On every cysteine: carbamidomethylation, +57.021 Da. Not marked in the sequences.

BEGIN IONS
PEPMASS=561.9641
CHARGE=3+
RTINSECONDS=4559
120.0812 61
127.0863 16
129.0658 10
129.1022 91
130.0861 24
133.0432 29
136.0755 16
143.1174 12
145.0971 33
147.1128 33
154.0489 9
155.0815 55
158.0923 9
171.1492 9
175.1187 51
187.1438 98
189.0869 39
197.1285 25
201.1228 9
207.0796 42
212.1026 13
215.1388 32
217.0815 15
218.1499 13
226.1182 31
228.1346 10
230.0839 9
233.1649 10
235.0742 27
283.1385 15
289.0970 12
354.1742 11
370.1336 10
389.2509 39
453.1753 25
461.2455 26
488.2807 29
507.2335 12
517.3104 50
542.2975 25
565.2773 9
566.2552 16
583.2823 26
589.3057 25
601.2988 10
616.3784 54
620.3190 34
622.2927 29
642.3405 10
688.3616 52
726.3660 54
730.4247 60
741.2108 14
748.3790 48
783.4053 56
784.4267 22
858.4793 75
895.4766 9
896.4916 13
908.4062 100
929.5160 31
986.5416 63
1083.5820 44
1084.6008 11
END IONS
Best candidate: NGSGATLPGAGANVQTLR
Match probability: 99%
Monoisotopic mass: 1682.8700 Da
Mass error: +0.3 ppm
Bond coverage: 9 of 17
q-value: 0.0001
Observed mass: 1682.870 Da
Labelled peaks:
* 858.4793 = y8
* 986.5416 = y10
* 730.4247 = y6
* 616.3784 = y5
* 175.1187 = y1
* 517.3104 = y4
* 1083.5820 = y11
* 389.2509 = y3
* 226.1182 = internal-PGA
* 929.5160 = y9
* 583.2823 = b7-H2O
* 542.2975 = y11²⁺
* 784.4267 = y7-NH3
* 283.1385 = internal-PGAG
* 354.1742 = internal-PGAGA
* 601.2988 = b7
* 370.1336 = b5-NH3
* 158.0923 = y1-NH3

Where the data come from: Cleavage enzyme: trypsin. Tandem mass spectra were obtained on Q Exactive Plus.